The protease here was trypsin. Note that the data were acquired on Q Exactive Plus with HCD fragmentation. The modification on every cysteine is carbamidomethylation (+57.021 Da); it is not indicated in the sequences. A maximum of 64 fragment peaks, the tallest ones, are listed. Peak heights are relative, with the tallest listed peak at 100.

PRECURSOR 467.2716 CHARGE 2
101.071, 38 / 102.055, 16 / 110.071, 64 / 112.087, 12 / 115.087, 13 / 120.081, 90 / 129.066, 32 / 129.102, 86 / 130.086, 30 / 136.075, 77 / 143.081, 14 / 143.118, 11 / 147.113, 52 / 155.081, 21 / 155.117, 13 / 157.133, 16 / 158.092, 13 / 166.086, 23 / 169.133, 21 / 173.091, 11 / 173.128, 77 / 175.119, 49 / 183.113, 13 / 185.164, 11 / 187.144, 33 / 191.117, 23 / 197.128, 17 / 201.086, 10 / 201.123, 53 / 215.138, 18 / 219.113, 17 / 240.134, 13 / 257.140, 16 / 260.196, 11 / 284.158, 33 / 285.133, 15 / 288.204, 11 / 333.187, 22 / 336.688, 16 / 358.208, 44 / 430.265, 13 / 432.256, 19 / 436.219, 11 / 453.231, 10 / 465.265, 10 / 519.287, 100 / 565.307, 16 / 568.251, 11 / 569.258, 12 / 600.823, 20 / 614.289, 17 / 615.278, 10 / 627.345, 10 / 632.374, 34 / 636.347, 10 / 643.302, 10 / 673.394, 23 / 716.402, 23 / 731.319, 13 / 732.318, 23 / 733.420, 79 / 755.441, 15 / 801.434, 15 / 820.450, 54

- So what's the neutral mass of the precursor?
  932.529 Da = 2 × (m/z − 1.00728).

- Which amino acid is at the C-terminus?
  R (arginine).

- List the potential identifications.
  LSTLSVGTR
Estimated probability: 0.99

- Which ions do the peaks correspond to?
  [(112.09, "imm(R-NH3)"), (158.09, "y1-NH3"), (173.13, "a2"), (175.12, "y1"), (183.11, "b2-H2O"), (201.12, "b2"), (284.16, "b3-H2O"), (333.19, "y3"), (358.21, "y7-H2O++"), (432.26, "y4"), (519.29, "y5"), (632.37, "y6"), (733.42, "y7"), (820.45, "y8")]

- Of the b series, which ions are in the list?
  b2.